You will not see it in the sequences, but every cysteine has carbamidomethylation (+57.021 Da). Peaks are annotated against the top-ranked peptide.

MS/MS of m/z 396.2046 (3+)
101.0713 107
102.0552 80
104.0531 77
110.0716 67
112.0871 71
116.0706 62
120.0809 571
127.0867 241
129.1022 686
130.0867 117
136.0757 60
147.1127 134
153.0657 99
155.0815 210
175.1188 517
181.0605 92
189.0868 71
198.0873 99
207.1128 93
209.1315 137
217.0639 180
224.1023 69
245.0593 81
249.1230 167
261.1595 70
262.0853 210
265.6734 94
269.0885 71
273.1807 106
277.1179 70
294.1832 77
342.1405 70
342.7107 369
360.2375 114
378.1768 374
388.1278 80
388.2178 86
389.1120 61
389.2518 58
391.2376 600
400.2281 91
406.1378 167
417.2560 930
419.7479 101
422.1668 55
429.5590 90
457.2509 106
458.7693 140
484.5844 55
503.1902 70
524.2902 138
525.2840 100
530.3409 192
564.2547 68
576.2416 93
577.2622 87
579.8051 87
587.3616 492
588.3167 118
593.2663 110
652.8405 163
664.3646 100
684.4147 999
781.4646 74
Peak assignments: imm(M) = 104.05, imm(R-NH3) = 112.09, int. GP-CO = 127.09, int. GP = 155.08, y1 = 175.12, b2-CH4SO = 198.09, y4^2 = 209.13, b2-NH3 = 245.06, b2 = 262.09, y5^2 = 265.67, y6^2 = 294.18, b4-CH4SO = 342.14, y7^2 = 342.71, y3 = 360.24, b4-H2O = 388.13, b4-NH3 = 389.11, y8^2 = 391.24, y4-NH3 = 400.23, b4 = 406.14, y4 = 417.26, y9^2 = 419.75, b5 = 503.19, y5 = 530.34, y6 = 587.36, b7-CH4SO = 593.27, y7 = 684.41, y8 = 781.46
Proposed peptide: M[Oxidation]NSGPPGLGGKR
Probability: 99%
Mods: oxidation on M1
Elemental formula: C48H83N17O16S
Source protein: Ribosome biogenesis regulatory protein homolog (RRS1, Q15050)
Position in protein: 342-353
Taxon: Homo sapiens
Neutral mass: 1185.592 Da

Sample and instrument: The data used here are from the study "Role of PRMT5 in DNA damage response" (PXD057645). Organism(s): Homo sapiens. The peptides result from digestion with trypsin. MS2 spectra: HCD, acquired on Orbitrap Exploris 240.